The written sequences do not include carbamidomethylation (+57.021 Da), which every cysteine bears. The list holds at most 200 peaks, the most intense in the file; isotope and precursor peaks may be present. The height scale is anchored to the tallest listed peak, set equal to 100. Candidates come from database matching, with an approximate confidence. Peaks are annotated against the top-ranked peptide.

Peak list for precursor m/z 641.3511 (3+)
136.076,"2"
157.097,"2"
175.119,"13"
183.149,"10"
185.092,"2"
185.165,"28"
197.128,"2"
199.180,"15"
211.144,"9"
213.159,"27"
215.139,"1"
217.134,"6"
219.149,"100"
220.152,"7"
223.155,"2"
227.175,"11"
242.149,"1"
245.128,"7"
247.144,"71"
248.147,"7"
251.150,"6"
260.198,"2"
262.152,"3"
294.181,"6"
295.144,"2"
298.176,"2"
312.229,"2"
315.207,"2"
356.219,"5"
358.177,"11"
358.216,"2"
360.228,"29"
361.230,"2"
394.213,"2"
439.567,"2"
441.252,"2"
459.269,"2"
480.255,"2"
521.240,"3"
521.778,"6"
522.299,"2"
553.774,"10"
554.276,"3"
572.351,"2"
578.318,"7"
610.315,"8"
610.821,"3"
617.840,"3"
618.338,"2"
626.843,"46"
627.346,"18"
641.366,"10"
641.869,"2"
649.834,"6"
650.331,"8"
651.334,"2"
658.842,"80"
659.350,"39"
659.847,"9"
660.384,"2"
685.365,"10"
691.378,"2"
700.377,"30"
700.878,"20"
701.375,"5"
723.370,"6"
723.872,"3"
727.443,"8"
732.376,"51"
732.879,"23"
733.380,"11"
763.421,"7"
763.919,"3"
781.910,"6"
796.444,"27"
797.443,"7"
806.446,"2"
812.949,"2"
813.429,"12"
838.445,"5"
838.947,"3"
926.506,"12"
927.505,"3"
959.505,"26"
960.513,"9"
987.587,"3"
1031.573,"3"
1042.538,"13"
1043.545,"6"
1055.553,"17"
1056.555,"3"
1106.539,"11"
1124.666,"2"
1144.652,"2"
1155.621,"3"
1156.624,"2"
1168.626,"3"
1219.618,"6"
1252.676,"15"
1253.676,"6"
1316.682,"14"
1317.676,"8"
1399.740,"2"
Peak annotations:
m/z 175.119: y1 +R
m/z 459.269: y4 +NGI
m/z 572.351: y5 +L
m/z 796.444: y7 +HS
m/z 959.505: y8 +Y
m/z 480.255: y8++
m/z 1106.539: y9 +M[Oxidation]
m/z 553.774: y9++
m/z 1219.618: y10 +L
m/z 610.315: y10++
m/z 1316.682: y11 +P
m/z 658.842: y11++
m/z 732.376: y12++ +F
m/z 781.910: y13++ +V
m/z 838.445: y14++ +L
m/z 247.144: b2 +FV
m/z 360.228: b3 +L
m/z 1042.538: y9-CH4SO
m/z 521.778: y9-CH4SO++
m/z 1155.621: y10-CH4SO
m/z 578.318: y10-CH4SO++
m/z 1252.676: y11-CH4SO
m/z 626.843: y11-CH4SO++
m/z 649.834: y11-H2O++
m/z 650.331: y11-NH3++
m/z 1399.740: y12-CH4SO
m/z 700.377: y12-CH4SO++
m/z 723.370: y12-H2O++
m/z 219.149: a2
m/z 183.149: int. PL-CO
m/z 185.165: int. VL-CO
m/z 211.144: int. PL
m/z 213.159: int. VL
m/z 217.134: int. FP-CO
m/z 245.128: int. FP
m/z 312.229: int. VLV
m/z 358.177: int. PLM[Oxidation]
m/z 521.240: int. PLM[Oxidation]Y
m/z 136.076: immonium Y
m/z 220.152: a2 13C
m/z 248.147: b2 13C
m/z 361.230: b3 13C
m/z 554.276: y9++ 13C
m/z 610.821: y10++ 13C
m/z 627.346: y11-CH4SO++ 13C
m/z 700.878: y12-CH4SO++ 13C
m/z 701.375: y12-CH4SO++ 13C2
m/z 723.872: y12-H2O++ 13C
m/z 732.879: y12++ 13C
m/z 733.380: y12++ 13C2
m/z 797.443: y7 13C
m/z 838.947: y14++ 13C
m/z 960.513: y8 13C
m/z 1043.545: y9-CH4SO 13C
m/z 1156.624: y10-CH4SO 13C
m/z 1253.676: y11-CH4SO 13C
m/z 1317.676: y11 13C
ID: FVLVFPLM[Oxidation]YHSLNGIR 99%
Modified residues: oxidation on M8 | Calculated monoisotopic mass: 1921.0284 Da | Bonds covered: 11 of 15 | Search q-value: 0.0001 | Species: Mus musculus | Precursor neutral mass: 1921.031 Da
Further peaks fit a co-eluting peptide: LLELQYFISR (2+), giving b2 227.175, y2 262.152, b3 356.219, y4 522.299, y5 685.365, y6 813.429, y7 926.506, y8 1055.553, y9 1168.626

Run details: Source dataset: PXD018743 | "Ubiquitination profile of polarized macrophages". The sample derives from Mus musculus. Sample conditions: material: macrophages; treatment: interleukin-4; extract: K-ε-GG ubiquitin remnant peptide enrichment. Proteolytic enzyme: trypsin. Acquired on Q Exactive with HCD.